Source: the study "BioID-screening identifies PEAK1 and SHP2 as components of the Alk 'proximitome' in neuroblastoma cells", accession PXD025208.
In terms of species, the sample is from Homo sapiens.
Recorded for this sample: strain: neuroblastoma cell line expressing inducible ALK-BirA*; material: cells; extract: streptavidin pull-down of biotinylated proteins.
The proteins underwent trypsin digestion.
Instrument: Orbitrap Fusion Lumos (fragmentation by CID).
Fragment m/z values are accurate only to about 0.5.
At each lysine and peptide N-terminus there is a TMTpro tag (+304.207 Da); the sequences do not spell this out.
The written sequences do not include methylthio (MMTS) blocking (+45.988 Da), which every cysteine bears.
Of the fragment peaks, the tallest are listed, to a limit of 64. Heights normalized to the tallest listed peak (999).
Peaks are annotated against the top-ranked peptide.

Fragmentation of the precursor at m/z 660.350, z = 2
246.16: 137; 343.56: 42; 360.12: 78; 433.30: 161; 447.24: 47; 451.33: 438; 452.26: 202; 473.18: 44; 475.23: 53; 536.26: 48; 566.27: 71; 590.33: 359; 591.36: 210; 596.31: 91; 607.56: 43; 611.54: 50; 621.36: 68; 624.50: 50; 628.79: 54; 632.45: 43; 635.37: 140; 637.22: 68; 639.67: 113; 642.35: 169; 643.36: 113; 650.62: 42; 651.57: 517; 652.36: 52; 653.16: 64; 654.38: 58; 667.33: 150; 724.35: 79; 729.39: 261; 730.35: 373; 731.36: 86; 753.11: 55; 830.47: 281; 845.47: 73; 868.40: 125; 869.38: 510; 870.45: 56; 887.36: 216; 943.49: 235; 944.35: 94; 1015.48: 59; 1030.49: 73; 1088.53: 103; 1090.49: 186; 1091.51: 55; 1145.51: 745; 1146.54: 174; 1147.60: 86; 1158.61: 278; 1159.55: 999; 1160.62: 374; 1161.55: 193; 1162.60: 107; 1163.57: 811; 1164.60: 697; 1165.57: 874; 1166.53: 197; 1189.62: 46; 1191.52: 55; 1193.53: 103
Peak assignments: 653.16 y5 | 724.35 y6 | 887.36 y7 | 433.30 b1 | 596.31 b2 | 667.33 b3 | 830.47 b4 | 943.49 b5 | 1030.49 b6 | 1145.51 b7 | 360.12 y3-NH3 | 473.18 y4-NH3 | 635.37 y5-H2O | 651.57 p-H2O(2+) | 944.35 b5 iso1 | 1146.54 b7 iso1
Suggested sequence: QYAYLSDR
Est. probability: 99%
Chemical formula: C53[13C]7H91N13[15N]2O18
Theoretical neutral mass: 1318.6842 Da
Matched intensity: 25%
Bonds covered: 7 of 7
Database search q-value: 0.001
Protein: Transcriptional regulator Kaiso (ZBTB33, Q86T24)
Measured neutral mass: 1318.685 Da
Order not fixed by the main ion series: none